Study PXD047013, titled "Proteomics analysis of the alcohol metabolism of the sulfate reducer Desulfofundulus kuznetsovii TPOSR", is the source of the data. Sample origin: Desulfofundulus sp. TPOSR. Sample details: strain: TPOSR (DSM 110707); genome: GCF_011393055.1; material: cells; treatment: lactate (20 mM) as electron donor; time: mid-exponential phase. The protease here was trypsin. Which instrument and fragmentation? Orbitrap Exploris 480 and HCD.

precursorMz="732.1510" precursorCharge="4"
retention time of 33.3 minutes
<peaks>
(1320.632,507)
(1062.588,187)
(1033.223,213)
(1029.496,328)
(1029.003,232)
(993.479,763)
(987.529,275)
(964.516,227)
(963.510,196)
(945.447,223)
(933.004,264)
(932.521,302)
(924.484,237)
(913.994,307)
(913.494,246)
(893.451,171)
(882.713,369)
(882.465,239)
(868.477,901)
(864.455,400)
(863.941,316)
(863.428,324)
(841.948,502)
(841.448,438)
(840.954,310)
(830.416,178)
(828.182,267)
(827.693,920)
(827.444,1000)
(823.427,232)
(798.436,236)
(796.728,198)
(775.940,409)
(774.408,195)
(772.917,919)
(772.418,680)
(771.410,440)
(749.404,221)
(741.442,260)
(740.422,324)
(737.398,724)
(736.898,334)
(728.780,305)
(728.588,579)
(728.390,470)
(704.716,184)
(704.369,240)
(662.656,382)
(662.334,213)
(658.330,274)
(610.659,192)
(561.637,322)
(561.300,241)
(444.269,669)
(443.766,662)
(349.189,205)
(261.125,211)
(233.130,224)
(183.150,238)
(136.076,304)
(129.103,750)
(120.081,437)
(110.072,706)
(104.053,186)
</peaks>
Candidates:
- IM(+15.99)LHQPLGGVQGQATEIEIHAREILR | 90%
Modified residues: oxidation on M2
Elemental formula: C127H213N39O38S
Error: +3.2 ppm
Intensity explained: 18%
Cleavages seen: 7 of 25
Annotated peaks:
mz,ion
868.477,y15 2+
110.072,H immonium
775.940,y13 2+
740.422,y12 2+
932.521,y16 2+
964.516,b9 iso1
233.130,a2
261.125,b2
963.510,b9
774.408,b15 2+
1062.588,b10
104.053,M immonium
830.416,b16-NH3 2+
Apparently also in the isolation window: VGVDGVMLVAPYYNKPSQDGLYEHFK, 4+, precursor 732.37. Ions: b7 658.330, b8 771.410, y7 893.451, y11 1320.632